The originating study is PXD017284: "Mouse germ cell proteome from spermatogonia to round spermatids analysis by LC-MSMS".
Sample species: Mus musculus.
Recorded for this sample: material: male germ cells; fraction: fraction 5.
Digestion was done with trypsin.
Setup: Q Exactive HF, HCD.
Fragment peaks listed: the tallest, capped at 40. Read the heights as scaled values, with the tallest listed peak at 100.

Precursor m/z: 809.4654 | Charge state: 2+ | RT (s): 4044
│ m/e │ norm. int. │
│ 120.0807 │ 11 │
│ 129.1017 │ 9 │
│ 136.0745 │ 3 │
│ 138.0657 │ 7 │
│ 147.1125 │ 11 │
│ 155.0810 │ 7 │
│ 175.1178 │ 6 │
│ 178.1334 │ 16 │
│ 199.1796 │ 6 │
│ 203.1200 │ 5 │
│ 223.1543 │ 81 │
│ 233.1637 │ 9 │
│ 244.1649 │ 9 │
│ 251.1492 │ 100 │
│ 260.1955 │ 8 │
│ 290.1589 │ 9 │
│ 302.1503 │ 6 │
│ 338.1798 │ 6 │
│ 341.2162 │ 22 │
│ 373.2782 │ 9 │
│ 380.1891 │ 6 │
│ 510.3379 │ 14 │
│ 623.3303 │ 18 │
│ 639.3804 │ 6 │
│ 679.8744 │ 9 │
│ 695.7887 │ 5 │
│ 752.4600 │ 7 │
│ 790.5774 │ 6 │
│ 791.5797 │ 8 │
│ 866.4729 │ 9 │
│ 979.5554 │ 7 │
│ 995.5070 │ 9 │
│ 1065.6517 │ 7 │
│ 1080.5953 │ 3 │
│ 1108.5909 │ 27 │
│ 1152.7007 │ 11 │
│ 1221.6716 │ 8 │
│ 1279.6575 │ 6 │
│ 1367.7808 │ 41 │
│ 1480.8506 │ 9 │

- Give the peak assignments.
  147.1125 -> y1 +K; 260.1955 -> y2 +L; 373.2782 -> y3 +L; 510.3379 -> y4 +H; 639.3804 -> y5 +E; 752.4600 -> y6 +L; 1065.6517 -> y9 +SLL; 1152.7007 -> y10 +S; 1367.7808 -> y12 +SQ; 1480.8506 -> y13 +L; 251.1492 -> b2 +HL; 338.1798 -> b3 +S; 866.4729 -> b8; 979.5554 -> b9 +L; 1108.5909 -> b10 +E; 623.3303 -> b11^2 +H; 679.8744 -> b12^2 +L; 129.1017 -> y1-H2O; 223.1543 -> a2; 1080.5953 -> a10; 380.1891 -> internal LEH

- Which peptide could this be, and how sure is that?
  HLSQSSLLLEHLLK (99%)

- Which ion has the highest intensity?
  m/z 251.1492 is identified as b2, representing the first 2 residues (HL), charge 1+.

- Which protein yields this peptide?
  Transmembrane protein 214 (Tmem214, Q8BM55), residues 410 to 423.

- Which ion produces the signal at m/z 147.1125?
  At m/z 147.1125 the ion is y1, which denotes the last residue (K), charge 1+.

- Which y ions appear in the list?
  y1, y2, y3, y4, y5, y6, y9, y10, y12 and y13.